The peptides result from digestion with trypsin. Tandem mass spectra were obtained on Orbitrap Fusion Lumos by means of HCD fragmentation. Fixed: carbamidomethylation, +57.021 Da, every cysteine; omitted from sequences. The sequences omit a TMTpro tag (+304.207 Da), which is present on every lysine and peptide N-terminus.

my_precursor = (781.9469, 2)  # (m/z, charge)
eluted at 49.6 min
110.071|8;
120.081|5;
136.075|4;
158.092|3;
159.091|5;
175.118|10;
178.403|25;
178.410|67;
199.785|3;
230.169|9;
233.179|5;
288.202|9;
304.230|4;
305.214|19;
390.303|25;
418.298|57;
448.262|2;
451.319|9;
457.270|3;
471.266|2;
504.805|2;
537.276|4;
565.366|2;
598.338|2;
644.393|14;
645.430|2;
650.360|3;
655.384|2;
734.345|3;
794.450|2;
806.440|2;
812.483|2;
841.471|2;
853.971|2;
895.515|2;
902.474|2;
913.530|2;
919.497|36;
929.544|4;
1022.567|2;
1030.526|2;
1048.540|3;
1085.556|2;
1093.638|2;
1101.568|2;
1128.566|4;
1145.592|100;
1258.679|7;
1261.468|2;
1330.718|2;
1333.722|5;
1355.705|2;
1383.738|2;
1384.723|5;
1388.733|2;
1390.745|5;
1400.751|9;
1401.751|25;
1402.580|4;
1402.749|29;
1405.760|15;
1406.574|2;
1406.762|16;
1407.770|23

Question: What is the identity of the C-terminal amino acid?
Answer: R = arginine.

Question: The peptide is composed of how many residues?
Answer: Peptide length = 12 residues.

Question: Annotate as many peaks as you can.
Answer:
175.118  y1
537.276  y5
650.360  y6
919.497  y9
1048.540  y10
1145.592  y11
418.298  b1
644.393  b3
812.483  b5
913.530  b6
158.092  y1-NH3
902.474  y9-NH3
1030.526  y10-H2O
1128.566  y11-NH3
895.515  b6-H2O
390.303  a1
120.081  immonium F
305.214  whole tag

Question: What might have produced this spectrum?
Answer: LPEPATLGFSAR
Match probability: 99%

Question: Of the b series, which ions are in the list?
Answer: b1, b3, b5 and b6.